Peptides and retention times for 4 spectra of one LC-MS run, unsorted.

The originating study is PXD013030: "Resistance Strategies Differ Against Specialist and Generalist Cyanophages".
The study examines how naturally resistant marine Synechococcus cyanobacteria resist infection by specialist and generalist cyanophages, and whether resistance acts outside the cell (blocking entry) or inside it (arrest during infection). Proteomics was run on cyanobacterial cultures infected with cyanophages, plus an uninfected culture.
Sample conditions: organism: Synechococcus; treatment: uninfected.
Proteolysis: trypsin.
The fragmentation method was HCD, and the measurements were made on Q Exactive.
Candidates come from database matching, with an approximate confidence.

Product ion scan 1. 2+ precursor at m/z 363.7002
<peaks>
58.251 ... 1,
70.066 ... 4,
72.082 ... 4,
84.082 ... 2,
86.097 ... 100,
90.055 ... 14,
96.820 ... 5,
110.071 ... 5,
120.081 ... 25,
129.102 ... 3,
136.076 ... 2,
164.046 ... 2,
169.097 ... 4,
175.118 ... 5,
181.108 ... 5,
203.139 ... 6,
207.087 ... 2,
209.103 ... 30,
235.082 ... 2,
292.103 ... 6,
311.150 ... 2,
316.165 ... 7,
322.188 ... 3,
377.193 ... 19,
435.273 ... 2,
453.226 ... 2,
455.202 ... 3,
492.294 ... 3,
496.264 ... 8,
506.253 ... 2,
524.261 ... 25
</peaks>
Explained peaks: 90.055 y1 +A, 203.139 y2 +L, 209.103 b2 +HA, 377.193 b4 +PA, 524.261 b5 +F, 506.253 b5-H2O, 181.108 a2, 496.264 a5, 169.097 AP internal, 316.165 PAF internal, 70.066 imm P, 86.097 imm L/I, 110.071 imm H, 120.081 imm F
Suggested sequence: HAPAFLA - probable, 90%
Retention time: 88.8 min

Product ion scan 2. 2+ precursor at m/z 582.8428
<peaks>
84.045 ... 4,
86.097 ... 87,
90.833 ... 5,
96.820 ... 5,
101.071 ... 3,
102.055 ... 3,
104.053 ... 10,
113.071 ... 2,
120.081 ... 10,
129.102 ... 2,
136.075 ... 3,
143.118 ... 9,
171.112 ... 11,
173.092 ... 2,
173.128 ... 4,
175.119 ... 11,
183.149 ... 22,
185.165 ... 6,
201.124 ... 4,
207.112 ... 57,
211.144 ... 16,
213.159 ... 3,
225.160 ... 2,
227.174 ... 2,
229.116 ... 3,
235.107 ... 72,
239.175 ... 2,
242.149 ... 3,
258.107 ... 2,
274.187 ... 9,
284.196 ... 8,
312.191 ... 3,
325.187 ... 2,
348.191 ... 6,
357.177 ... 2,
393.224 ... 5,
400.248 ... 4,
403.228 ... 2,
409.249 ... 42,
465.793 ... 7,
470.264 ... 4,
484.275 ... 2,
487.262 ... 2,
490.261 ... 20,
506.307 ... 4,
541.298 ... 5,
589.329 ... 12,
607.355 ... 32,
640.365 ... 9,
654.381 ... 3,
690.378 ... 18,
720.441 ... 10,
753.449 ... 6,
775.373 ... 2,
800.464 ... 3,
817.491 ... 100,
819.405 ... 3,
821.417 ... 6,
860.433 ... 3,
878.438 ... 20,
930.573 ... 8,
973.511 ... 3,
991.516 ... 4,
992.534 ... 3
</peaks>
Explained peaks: 175.119 y1 +R, 393.224 y3 +FA, 506.307 y4 +L, 607.355 y5 +T, 720.441 y6 +I, 817.491 y7 +P, 409.249 y7^2+, 930.573 y8 +L, 465.793 y8^2+, 235.107 b2 +SF, 348.191 b3 +L, 800.464 y7-NH3, 400.248 y7-H2O^2+, 207.112 a2, 183.149 LP-CO internal, 211.144 LP internal, 312.191 PIT internal, 86.097 imm L/I, 120.081 imm F
Suggested sequence: SFLPITLFAR - confident, 99%
Retention time: 221.6 min

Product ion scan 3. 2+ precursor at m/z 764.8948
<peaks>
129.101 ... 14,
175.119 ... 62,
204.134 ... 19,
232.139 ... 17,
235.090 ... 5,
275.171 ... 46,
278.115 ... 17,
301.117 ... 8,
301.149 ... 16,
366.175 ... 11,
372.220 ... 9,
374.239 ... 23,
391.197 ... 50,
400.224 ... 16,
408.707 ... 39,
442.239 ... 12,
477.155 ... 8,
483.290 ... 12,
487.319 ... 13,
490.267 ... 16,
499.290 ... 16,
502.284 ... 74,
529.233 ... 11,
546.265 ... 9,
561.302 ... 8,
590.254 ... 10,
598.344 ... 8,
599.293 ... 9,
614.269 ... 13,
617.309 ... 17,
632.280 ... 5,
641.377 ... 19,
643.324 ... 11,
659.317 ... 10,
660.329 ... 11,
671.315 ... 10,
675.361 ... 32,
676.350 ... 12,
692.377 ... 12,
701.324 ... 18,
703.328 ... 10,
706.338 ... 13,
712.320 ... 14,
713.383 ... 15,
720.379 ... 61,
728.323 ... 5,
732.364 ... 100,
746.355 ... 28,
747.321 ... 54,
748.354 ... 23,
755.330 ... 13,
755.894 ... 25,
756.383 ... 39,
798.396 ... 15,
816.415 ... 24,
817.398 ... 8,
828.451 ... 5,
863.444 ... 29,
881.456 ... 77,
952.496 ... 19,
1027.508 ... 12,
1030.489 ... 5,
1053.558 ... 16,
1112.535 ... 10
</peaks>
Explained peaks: 175.119 y1 +R, 502.284 y4 +GNR, 617.309 y5 +N(deam), 816.415 y7 +QA, 408.707 y7^2+, 1030.489 y9 +VD, 301.149 b4, 400.224 b5 +V, 499.290 b6 +V, 713.383 b8 +VD, 1027.508 b11 +QAN(deam), 671.315 y6-NH3, 1112.535 y10-NH3, 720.379 y14-H2O^2+, 755.894 prec-H2O^2+, 756.383 prec-NH3^2+
Suggested sequence: ATGAVVVDQAN(deam)GNRR - confident, 98%
Retention time: 58.7 min

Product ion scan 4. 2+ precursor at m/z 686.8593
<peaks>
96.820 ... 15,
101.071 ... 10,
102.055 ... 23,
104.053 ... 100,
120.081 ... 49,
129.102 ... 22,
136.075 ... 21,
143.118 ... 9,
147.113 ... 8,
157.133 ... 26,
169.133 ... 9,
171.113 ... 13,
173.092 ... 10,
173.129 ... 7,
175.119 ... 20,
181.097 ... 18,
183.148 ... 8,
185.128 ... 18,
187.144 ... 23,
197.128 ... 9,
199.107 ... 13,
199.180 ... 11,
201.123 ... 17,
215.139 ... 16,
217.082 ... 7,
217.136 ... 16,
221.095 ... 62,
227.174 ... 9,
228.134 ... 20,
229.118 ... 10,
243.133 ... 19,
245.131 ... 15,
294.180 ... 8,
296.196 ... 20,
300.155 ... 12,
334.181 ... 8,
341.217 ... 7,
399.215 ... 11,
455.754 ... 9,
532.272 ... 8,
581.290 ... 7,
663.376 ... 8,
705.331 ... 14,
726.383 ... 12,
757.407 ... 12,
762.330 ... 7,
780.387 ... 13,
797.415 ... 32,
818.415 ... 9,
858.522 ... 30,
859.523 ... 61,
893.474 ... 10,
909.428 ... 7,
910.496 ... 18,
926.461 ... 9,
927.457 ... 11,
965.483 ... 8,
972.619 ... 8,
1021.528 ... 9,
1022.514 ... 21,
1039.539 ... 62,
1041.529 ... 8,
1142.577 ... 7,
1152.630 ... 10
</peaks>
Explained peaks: 221.095 y2 +MA, 334.181 y3 +L, 171.113 b2 +LG, 300.155 b3 +E, 726.383 b7, 797.415 b8 +A, 910.496 b9 +L, 1039.539 b10 +E, 1152.630 b11 +L, 581.290 b6-NH3, 780.387 b8-NH3, 893.474 b9-NH3, 1021.528 b10-H2O, 1022.514 b10-NH3, 143.118 a2, 101.071 imm Q, 102.055 imm E, 104.053 imm M
Suggested sequence: LGELNAQALELMA - confident, 99%
Retention time: 205.4 min